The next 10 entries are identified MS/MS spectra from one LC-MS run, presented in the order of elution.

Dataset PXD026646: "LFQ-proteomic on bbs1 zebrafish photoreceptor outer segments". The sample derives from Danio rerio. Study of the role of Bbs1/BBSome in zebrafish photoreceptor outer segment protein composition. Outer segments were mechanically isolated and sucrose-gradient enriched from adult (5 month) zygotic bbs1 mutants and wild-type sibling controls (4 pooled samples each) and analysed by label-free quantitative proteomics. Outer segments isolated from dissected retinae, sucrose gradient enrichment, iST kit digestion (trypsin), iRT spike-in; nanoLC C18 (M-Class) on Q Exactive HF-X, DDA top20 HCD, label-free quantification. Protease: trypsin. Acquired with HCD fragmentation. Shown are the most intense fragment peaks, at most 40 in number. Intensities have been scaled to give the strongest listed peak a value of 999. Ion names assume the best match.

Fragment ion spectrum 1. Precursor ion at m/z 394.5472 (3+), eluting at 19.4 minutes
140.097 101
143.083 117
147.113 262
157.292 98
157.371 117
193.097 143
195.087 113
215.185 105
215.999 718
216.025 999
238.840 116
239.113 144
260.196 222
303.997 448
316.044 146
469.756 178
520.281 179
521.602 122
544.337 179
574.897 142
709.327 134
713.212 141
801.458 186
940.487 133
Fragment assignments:
ion	m/z
b2+	143.083
y1+	147.113
y2+	260.196
y9++	469.756
y10++	520.281
y6+	544.337
b7+	709.327
y8+	801.458
Interpretation: AATHEQAAAALK
Certainty: near certain
Calculated monoisotopic mass: 1180.6200 Da; Precursor error: -0.2 ppm; Cleavages seen: 7 of 11; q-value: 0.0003; Organism: Danio rerio

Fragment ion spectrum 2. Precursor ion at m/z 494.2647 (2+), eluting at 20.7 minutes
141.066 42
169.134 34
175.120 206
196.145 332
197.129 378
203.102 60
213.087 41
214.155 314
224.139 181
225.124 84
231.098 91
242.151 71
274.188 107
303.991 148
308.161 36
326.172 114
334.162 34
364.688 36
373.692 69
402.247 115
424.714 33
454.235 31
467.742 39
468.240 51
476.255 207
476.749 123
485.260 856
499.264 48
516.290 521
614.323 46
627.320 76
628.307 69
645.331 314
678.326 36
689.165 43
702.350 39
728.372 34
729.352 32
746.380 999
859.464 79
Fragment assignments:
ion	m/z
y1+	175.120
internal TE-CO	203.102
internal TE-H2O	213.087
a2+	214.155
b2-H2O+	224.139
b2-NH3+	225.124
internal TE	231.098
b2+	242.151
y2+	274.188
b3-NH3+	326.172
y6-H2O++	364.688
y6++	373.692
y3+	402.247
b4-H2O+	454.235
precursor-H2O++	485.260
y4-NH3+	499.264
y4+	516.290
y5-H2O+	627.320
y5-NH3+	628.307
y5+	645.331
y6-H2O+	728.372
y6-NH3+	729.352
y6+	746.380
y7+	859.464
Interpretation: QLTENQVR
Certainty: very likely
Alternative assignments: QITENQVR [long shot]
Mass alone cannot separate the I and L versions.
Calculated monoisotopic mass: 986.5145 Da; Precursor error: +0.3 ppm; Cleavages seen: 7 of 7; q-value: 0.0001

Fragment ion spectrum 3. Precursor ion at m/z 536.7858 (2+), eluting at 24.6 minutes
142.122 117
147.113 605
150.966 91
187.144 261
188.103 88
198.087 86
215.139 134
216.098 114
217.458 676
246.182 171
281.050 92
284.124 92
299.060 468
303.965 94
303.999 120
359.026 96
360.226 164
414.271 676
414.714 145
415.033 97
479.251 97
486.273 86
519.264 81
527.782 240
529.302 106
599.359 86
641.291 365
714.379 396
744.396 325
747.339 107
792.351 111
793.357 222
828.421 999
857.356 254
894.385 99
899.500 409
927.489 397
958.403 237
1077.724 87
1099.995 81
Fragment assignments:
ion	m/z
y1+	147.113
a2+	188.103
b2-H2O+	198.087
b2+	216.098
y2+	246.182
internal DPA	284.124
y4+	414.271
precursor-H2O++	527.782
y5+	529.302
b6-H2O+	641.291
y7+	744.396
y9-NH3+	927.489
Interpretation: QSLSQDPAVK
Certainty: near certain
Calculated monoisotopic mass: 1071.5560 Da; Precursor error: +0.9 ppm; Cleavages seen: 6 of 9; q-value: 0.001; Organism: Danio rerio

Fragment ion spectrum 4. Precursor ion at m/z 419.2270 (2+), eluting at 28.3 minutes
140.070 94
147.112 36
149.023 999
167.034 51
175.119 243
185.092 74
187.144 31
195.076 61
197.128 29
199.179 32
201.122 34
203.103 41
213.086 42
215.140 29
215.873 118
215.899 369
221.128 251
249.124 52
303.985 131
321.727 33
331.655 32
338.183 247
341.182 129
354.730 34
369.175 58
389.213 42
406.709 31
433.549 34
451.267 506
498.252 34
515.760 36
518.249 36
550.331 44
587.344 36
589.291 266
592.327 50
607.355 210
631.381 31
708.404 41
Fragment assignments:
ion	m/z
y1+	175.119
a2+	203.103
b2-H2O+	213.086
y2+	338.183
b4-H2O+	369.175
y3+	451.267
y4+	550.331
y5+	607.355
y6+	708.404
Interpretation: ETGVIYR
Certainty: near certain
Calculated monoisotopic mass: 836.4392 Da; Precursor error: +0.3 ppm; Cleavages seen: 6 of 6; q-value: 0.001; Organism: Danio rerio

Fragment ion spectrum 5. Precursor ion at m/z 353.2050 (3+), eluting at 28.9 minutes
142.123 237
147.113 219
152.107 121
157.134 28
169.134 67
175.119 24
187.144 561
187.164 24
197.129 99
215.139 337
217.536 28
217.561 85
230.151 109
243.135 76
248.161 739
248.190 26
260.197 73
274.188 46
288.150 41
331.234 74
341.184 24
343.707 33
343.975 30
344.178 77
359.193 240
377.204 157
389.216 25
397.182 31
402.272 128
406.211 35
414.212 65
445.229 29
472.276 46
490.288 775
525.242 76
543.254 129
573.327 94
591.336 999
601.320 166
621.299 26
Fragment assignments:
ion	m/z
y1+	147.113
y2+	260.197
y3+	331.234
b3-H2O+	397.182
y4+	402.272
b4-H2O+	525.242
b4+	543.254
Interpretation: EREQLAALK
Certainty: very likely
Calculated monoisotopic mass: 1056.5928 Da; Precursor error: +0.4 ppm; Cleavages seen: 5 of 8; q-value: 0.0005; Organism: Danio rerio

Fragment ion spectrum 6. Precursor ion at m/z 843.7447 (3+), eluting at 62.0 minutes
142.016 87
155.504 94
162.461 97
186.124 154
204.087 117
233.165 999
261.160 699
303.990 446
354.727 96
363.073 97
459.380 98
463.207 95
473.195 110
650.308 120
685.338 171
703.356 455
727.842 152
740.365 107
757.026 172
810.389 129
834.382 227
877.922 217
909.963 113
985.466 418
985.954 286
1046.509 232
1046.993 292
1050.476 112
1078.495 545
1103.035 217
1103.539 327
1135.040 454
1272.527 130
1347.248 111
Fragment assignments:
ion	m/z
a2+	233.165
b2+	261.160
y12++	685.338
y6+	703.356
y13-H2O++	740.365
y21+++	757.026
y16++	877.922
y18++	985.466
y20++	1078.495
y21-CH4SO++	1103.035
y21-CH4SO++ iso1	1103.539
y21++	1135.040
Interpretation: FIIGESQAGEQPTHTVMPGQVM[+15.9949]R
Certainty: very likely
Calculated monoisotopic mass: 2528.2152 Da; Precursor error: -1.1 ppm; Cleavages seen: 6 of 22; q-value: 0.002; Organism: Danio rerio

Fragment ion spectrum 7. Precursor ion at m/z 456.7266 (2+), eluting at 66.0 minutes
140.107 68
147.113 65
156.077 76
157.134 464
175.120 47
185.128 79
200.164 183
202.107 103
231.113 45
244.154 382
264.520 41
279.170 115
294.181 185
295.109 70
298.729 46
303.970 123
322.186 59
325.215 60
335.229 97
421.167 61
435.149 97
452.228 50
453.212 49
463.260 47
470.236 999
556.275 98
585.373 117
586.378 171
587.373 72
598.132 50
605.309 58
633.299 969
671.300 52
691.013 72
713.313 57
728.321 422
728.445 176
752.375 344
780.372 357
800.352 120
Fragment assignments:
ion	m/z
y1+	147.113
a2+	157.134
b2+	185.128
y2+	294.181
internal GDFD	435.149
y4+	556.275
y5+	671.300
y6+	728.321
Interpretation: ALGDFDFK
Certainty: near certain
Calculated monoisotopic mass: 911.4389 Da; Precursor error: -0.3 ppm; Cleavages seen: 5 of 7; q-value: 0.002; Organism: Danio rerio

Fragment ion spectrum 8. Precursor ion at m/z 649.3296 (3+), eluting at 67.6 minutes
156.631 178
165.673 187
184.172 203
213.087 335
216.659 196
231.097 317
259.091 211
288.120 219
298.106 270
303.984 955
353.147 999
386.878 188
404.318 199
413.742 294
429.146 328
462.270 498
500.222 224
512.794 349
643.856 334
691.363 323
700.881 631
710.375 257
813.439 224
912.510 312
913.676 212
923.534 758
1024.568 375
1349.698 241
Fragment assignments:
ion	m/z
a2+	231.097
b2+	259.091
a3+	288.120
b3-H2O+	298.106
y8++	413.742
b4-H2O+	429.146
y9++	462.270
y10++	512.794
y12++	643.856
y13++	700.881
y9+	923.534
y10+	1024.568
Interpretation: EEGMVNYVTPHGVSSIVK
Certainty: very likely
Calculated monoisotopic mass: 1944.9615 Da; Precursor error: +2.8 ppm; Cleavages seen: 6 of 17; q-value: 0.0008; Organism: Danio rerio

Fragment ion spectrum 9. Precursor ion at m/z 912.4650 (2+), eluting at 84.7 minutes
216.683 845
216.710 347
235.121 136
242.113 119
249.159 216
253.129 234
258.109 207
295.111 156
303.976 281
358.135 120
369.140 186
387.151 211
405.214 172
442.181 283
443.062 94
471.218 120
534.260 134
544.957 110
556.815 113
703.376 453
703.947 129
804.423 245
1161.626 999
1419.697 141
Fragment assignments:
ion	m/z
a2+	249.159
internal QEE-H2O	369.140
internal QEE	387.151
b3+	405.214
b4+	534.260
y6+	703.376
y7+	804.423
y10+	1161.626
y12+	1419.697
Interpretation: YIQEEPFLTPTFNPK
Certainty: very likely
Calculated monoisotopic mass: 1822.9142 Da; Precursor error: +0.7 ppm; Cleavages seen: 5 of 14; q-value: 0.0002; Organism: Danio rerio

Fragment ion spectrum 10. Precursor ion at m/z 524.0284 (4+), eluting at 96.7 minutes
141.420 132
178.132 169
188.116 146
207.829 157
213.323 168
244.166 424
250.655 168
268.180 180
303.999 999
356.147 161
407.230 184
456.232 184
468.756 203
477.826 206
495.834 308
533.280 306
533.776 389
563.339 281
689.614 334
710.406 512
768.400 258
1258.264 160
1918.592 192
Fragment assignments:
ion	m/z
b3-H2O++	188.116
y2+	244.166
internal PEE	356.147
y3+	407.230
b8++	468.756
b9++	533.280
b9++ iso1	533.776
b5+	563.339
b6+	710.406
y6+	768.400
Interpretation: VRHGIFPEEIFTM[+15.9949]LYPK
Certainty: very likely
Calculated monoisotopic mass: 2092.0816 Da; Precursor error: +1.4 ppm; Cleavages seen: 7 of 16; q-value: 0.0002; Organism: Danio rerio